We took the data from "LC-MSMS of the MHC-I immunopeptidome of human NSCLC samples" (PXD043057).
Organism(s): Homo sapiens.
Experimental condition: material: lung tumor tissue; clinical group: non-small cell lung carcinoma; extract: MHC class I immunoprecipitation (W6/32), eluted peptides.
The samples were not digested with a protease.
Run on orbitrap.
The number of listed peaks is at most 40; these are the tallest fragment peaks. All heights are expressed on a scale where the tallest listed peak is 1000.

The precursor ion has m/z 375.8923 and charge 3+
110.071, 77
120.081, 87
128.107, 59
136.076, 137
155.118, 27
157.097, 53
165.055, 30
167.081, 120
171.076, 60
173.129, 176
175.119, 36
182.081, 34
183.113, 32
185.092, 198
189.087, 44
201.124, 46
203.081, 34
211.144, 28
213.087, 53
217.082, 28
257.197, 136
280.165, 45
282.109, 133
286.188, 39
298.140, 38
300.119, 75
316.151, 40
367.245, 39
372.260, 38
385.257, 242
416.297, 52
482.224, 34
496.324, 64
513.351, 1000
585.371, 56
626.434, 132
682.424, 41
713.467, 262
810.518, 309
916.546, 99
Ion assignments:
  416.297 y3
  513.351 y4
  626.434 y5
  713.467 y6
  810.518 y7
  201.124 b2
  316.151 b3
  286.188 y2-NH3
  496.324 y4-NH3
  183.113 b2-H2O
  298.140 b3-H2O
  482.224 b5-H2O
  173.129 a2
  157.097 int. PS-CO
  167.081 int. PS-H2O
  185.092 int. PS
  189.087 int. TD-CO
  211.144 int. IP
  213.087 int. DP
  217.082 int. TD
  282.109 int. DPS-H2O
  300.119 int. DPS
  367.245 int. PIR
Suggested sequence: VTDPSIPIRK (secure)
PTMs: none
Chemical formula: C50H88N14O15
Monoisotopic mass: 1124.6554 Da
Error: -0.3 ppm
Cleavages seen: 6 of 9
From protein: ETS-related transcription factor Elf-4 (ELF4, Q99607)
Protein's organism: Homo sapiens
Measured neutral mass: 1124.655 Da